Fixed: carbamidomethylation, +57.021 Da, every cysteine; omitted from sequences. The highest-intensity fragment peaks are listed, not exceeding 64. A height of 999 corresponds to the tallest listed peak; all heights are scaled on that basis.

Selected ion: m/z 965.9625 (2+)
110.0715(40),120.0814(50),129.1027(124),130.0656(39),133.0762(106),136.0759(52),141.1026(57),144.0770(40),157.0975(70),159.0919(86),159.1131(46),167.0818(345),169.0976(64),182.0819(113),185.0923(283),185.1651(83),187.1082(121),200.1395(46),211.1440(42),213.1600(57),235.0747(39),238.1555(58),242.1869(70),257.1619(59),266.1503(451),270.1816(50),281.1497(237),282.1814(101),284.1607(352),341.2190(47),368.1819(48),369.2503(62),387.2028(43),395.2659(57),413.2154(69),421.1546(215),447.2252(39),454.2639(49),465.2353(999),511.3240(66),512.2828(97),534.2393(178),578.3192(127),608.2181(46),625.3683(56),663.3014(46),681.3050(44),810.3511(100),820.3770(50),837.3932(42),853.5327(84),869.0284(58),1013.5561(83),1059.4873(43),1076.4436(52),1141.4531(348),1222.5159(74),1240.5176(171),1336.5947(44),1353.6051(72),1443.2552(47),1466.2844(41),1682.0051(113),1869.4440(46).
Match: M(ox)SWLFESEDVLLPSVY
Confidence: medium, 70%
Alternatives: MSW(ox)LFESEDVLLPSVY (very low, 25%)
Positional isomers that this scan does not fully resolve.
Marked peaks under the best match:
F immonium 120.0814
Y immonium 136.0759
internal-PS-CO 157.0975
W immonium 159.0919
internal-SV-CO 159.1131
internal-PS-H2O 167.0818
internal-SV-H2O 169.0976
y1 182.0819
internal-PS 185.0923
internal-VL-CO 185.1651
internal-SV 187.1082
internal-LP 211.1440
internal-VL 213.1600
b2 235.0747
internal-PSV-H2O 266.1503
y2 281.1497
internal-PSV 284.1607
y3 368.1819
internal-SWL 387.2028
b3 421.1546
y4-H2O 447.2252
y4 465.2353
b4 534.2393
y5 578.3192
b5-H2O 663.3014
b5 681.3050
b6 810.3511
b9 1141.4531
b10-H2O 1222.5159
b10 1240.5176
b11 1353.6051

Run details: The specimen is from Apis mellifera. Digestion was done with trypsin. Note that the instrument was Q Exactive HF-X.